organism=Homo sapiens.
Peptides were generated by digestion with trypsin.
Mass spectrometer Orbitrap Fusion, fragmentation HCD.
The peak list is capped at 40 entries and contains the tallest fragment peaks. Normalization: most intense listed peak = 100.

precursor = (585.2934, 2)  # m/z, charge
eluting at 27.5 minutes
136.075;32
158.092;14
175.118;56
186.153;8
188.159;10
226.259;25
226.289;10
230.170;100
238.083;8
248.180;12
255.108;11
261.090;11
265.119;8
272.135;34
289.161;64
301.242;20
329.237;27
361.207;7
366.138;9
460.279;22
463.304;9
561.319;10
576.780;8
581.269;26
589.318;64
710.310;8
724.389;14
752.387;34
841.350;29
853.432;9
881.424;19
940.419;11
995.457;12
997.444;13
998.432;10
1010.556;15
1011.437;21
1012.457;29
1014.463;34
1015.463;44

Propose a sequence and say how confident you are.
#1 (+229.16)-VMEYENR - 99%

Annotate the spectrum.
y1 (175.12), y2 (289.16), y4 (581.27), y5 (710.31), y6 (841.35), b1 (329.24), b2 (460.28), b3 (589.32), b4 (752.39), b5 (881.42), b6 (995.46), y1-NH3 (158.09), y2-NH3 (272.14), a1 (301.24), a3 (561.32), a4 (724.39), a5 (853.43), parent-NH3++ (576.78), internal ME (261.09), Y immonium (136.08), cleaved tag (230.17)

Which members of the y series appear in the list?
y1, y2, y4, y5 and y6.